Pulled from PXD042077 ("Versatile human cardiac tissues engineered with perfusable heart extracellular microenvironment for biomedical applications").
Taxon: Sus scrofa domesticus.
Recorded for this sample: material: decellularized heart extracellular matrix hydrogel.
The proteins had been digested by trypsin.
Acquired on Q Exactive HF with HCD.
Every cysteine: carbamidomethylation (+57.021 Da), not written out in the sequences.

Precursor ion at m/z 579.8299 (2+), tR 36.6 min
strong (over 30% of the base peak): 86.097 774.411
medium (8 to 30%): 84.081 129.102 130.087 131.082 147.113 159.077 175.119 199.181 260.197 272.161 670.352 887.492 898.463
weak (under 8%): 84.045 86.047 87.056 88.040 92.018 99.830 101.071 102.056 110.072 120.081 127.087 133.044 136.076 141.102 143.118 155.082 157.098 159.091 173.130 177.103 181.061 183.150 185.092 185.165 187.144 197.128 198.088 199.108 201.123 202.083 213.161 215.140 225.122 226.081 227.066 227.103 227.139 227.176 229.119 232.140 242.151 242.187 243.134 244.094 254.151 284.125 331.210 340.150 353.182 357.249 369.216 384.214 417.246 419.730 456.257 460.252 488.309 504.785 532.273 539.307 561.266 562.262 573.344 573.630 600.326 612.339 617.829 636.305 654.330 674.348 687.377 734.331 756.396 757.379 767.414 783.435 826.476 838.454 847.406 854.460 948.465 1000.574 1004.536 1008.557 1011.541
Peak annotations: 175.119 (y1 +R), 232.140 (y2 +G), 331.210 (y3 +V), 460.252 (y4 +E), 573.344 (y5 +L), 687.377 (y6 +N), 774.411 (y7 +S), 887.492 (y8 +I), 1000.574 (y9 +L), 159.077 (b2 +SA), 272.161 (b3 +L), 670.352 (y6-17), 756.396 (y7-18), 757.379 (y7-17), 254.151 (b3-18), 131.082 (a2), 129.102 (VG-28 internal), 157.098 (VG internal), 173.130 (IS-28 internal), 199.181 (LI-28 internal), 201.123 (IS internal), 202.083 (SN internal), 215.140 (LE-28 internal), 225.122 (LE-18 internal), 227.176 (LI internal), 229.119 (EV internal), 243.134 (LE internal), 84.045 (imm E-18), 86.097 (imm L/I), 87.056 (imm N), 102.056 (imm E)
Possible peptides:
1) SALISNLEVGR, probability 99%
Mods: none; Chemical formula: C49H87N15O17; Calculated mass: 1157.6404 Da; Error: +4.1 ppm; Matched intensity: 57%; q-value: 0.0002; Measured neutral mass: 1157.645 Da